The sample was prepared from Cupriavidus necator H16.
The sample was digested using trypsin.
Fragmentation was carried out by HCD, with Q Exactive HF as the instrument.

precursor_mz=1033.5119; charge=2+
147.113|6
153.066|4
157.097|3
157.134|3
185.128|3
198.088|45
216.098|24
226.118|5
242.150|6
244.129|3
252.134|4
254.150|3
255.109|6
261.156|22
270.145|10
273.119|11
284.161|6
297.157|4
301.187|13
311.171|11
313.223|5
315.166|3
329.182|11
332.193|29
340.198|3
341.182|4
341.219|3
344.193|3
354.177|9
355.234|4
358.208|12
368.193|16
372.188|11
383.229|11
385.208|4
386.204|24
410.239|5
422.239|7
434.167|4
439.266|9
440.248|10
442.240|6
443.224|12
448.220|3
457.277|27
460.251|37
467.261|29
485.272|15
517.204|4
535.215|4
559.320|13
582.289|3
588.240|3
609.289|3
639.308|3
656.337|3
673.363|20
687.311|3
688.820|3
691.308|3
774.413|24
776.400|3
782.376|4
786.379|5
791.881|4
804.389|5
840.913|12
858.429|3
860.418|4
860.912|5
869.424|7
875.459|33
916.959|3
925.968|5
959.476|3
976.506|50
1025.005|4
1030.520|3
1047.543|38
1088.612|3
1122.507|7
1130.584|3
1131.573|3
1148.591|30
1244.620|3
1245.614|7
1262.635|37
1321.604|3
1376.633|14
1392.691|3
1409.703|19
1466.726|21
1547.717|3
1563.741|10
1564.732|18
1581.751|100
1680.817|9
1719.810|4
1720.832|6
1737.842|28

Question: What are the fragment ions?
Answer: 147.11: y1, 261.16: y2, 332.19: y3, 460.25: y4, 559.32: y5, 673.36: y6, 774.41: y7, 875.46: y8, 976.51: y9, 1047.54: y10, 1148.59: y11, 1262.64: y12, 1409.70: y13, 1466.73: y14, 1581.75: y15, 1680.82: y16, 840.91: y16 2+, 1737.84: y17, 869.42: y17 2+, 925.97: y18 2+, 216.10: b3, 329.18: b4, 386.20: b5, 485.27: b6, 804.39: b9, 244.13: y2-NH3, 315.17: y3-NH3, 442.24: y4-H2O, 443.22: y4-NH3, 656.34: y6-NH3, 858.43: y8-NH3, 959.48: y9-NH3, 1030.52: y10-NH3, 1130.58: y11-H2O, 1131.57: y11-NH3, 1244.62: y12-H2O, 1245.61: y12-NH3, 1563.74: y15-H2O, 1564.73: y15-NH3, 782.38: y15-H2O 2+, 860.42: y17-H2O 2+, 860.91: y17-NH3 2+, 916.96: y18-H2O 2+, 198.09: b3-H2O, 311.17: b4-H2O, 368.19: b5-H2O, 467.26: b6-H2O, 582.29: b7-H2O, 639.31: b8-H2O, 786.38: b9-H2O, 1376.63: b15-NH3, 301.19: a4, 358.21: a5, 457.28: a6, 1025.01: p-NH3 2+, 157.10: int(GV), 157.13: int(AL-CO), 185.13: int(AL), 242.15: int(ALG), 341.22: int(ALGV), 385.21: int(LGVN(deam)), 434.17: int(N(deam)GFN)

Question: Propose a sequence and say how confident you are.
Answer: GSALGVN(deam)GFNTATTTNVQANK
ID confidence: high

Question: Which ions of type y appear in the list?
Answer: y1, y2, y3, y4, y5, y6, y7, y8, y9, y10, y11, y12, y13, y14, y15, y16, y17 and y18.